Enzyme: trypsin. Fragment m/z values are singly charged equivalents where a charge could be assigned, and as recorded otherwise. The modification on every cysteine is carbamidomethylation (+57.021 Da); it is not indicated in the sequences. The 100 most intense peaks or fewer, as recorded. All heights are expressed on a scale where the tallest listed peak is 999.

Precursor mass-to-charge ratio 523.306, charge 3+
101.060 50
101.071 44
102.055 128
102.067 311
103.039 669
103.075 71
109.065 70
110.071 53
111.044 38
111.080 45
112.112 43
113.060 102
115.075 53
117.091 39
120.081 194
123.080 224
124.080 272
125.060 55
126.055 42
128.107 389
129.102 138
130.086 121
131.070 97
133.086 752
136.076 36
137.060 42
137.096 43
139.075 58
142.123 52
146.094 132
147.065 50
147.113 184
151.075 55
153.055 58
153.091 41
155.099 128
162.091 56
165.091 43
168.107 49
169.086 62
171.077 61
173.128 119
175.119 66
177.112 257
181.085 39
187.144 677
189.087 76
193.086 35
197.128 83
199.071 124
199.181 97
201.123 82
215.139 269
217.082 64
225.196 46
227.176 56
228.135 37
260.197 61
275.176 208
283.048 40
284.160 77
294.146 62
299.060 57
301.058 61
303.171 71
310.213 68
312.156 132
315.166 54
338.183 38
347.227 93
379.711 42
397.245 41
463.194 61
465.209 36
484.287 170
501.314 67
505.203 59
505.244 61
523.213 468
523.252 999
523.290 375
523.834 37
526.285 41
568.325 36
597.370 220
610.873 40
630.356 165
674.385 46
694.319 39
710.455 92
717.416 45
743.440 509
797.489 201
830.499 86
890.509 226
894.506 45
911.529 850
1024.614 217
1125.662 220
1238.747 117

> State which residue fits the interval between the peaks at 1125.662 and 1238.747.
The gap amounts to 113.085; the matching residue is leucine or isoleucine (L/I) at residue mass 113.084.

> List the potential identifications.
1. ESILTINSILHSIK (very high)

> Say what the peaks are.
102.055 a1, 110.071 H immonium, 129.102 y1-H2O, 130.086 y1-NH3, 147.113 y1, 189.087 a2, 199.071 b2-H2O, 217.082 b2, 260.197 y2, 312.156 b3-H2O, 315.166 int INS, 338.183 int LHS, 347.227 y3, 484.287 y4, 526.285 b5-H2O, 597.370 y5, 610.873 y11-H2O 2+, 710.455 y6, 797.489 y7, 894.506 y8-NH3, 911.529 y8, 1024.614 y9, 1125.662 y10, 1238.747 y11